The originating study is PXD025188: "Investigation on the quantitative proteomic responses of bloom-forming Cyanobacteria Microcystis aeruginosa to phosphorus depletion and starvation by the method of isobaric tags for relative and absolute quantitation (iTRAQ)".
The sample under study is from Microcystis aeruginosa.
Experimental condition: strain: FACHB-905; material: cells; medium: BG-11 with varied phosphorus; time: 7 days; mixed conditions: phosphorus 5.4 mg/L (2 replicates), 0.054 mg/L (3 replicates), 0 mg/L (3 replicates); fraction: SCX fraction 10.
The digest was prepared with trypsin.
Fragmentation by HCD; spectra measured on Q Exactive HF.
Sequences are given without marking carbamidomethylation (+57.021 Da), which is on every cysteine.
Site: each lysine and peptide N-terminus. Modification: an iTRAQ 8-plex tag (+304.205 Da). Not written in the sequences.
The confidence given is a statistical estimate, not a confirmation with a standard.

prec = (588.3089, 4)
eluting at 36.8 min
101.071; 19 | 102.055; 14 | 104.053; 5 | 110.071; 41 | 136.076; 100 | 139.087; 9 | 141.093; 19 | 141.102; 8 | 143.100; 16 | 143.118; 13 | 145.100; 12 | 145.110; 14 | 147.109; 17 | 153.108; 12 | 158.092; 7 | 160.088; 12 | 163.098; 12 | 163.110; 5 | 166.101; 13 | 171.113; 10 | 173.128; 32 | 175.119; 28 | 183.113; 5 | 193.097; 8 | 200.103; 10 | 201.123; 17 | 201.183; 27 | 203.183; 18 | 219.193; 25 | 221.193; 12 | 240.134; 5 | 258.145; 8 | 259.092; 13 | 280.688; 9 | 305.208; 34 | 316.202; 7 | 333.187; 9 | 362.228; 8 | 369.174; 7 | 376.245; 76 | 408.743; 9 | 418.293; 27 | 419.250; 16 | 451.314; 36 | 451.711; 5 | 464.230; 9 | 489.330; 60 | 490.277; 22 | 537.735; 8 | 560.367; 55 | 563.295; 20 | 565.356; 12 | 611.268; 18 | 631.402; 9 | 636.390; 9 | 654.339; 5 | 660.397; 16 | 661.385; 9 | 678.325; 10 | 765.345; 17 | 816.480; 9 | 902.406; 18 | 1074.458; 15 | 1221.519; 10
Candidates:
  ALAAQGLSIFGDHSDVMSAR (confidence 99%)
Modified residues: only the fixed ones
Formula: C94[13C]7H164N29[15N]O32S
Theoretical neutral mass: 2349.2054 Da
Protein: Pyruvate-flavodoxin oxidoreductase (MAE_38140, B0JPR2)
Taxon: Microcystis aeruginosa
Precursor neutral mass: 2349.206 Da
Assignments:
101.071; 19 imm. Q | 102.055; 14 none | 104.053; 5 imm. M | 110.071; 41 imm. H | 136.076; 100 none | 139.087; 9 none | 141.093; 19 none | 141.102; 8 none | 143.100; 16 none | 143.118; 13 none | 145.100; 12 none | 145.110; 14 none | 147.109; 17 none | 153.108; 12 none | 158.092; 7 y1-NH3 | 160.088; 12 none | 163.098; 12 none | 163.110; 5 none | 166.101; 13 none | 171.113; 10 none | 173.128; 32 none | 175.119; 28 y1 | 183.113; 5 none | 193.097; 8 none | 200.103; 10 none | 201.123; 17 none | 201.183; 27 none | 203.183; 18 none | 219.193; 25 none | 221.193; 12 none | 240.134; 5 int(GLS-H2O) | 258.145; 8 int(GLS) | 259.092; 13 none | 280.688; 9 none | 305.208; 34 none | 316.202; 7 none | 333.187; 9 y3 | 362.228; 8 none | 369.174; 7 none | 376.245; 76 b1 | 408.743; 9 none | 418.293; 27 none | 419.250; 16 none | 451.314; 36 none | 451.711; 5 y8^2 | 464.230; 9 y4 | 489.330; 60 b2 | 490.277; 22 none | 537.735; 8 y10^2 | 560.367; 55 b3 | 563.295; 20 y5 | 565.356; 12 none | 611.268; 18 y11^2 | 631.402; 9 b4 | 636.390; 9 none | 654.339; 5 none | 660.397; 16 none | 661.385; 9 none | 678.325; 10 y6 | 765.345; 17 y7 | 816.480; 9 b6 | 902.406; 18 y8 | 1074.458; 15 y10 | 1221.519; 10 y11